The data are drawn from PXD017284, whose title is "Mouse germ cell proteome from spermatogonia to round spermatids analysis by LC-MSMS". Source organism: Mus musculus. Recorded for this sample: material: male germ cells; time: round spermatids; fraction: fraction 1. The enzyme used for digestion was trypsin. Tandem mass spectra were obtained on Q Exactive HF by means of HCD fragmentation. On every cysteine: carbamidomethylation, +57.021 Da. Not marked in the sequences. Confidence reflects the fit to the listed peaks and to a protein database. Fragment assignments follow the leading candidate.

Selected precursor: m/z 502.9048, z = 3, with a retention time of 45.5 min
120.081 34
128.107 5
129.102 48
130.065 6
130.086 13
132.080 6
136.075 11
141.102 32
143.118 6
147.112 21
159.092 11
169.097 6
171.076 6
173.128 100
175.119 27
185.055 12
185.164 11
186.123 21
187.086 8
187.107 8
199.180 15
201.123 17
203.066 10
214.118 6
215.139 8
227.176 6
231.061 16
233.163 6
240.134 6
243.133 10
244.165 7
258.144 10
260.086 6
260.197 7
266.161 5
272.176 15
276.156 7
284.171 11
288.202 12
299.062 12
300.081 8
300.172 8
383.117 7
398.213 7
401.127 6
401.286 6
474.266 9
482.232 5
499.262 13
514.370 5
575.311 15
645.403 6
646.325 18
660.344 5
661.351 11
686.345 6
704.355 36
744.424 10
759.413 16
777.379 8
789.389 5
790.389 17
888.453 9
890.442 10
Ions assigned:
immonium F: 120.08
y1-H2O: 129.10
y1-NH3: 130.09
y1: 147.11
a2: 173.13
b2: 201.12
y2-H2O: 266.16
y2: 284.17
y3: 398.21
y4-NH3: 482.23
y4: 499.26
y5: 646.33
y6: 759.41
y7: 888.45
Top candidate: SLDDSTELFTNHK (confident)
Modified residues: none; Molecular formula: C64H99N17O25; Calculated monoisotopic mass: 1505.6998 Da; Intensity explained: 38%; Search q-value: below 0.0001; Organism: Mus musculus; Neutral mass: 1505.693 Da; Order taken from the database: S1-L2, D3-T6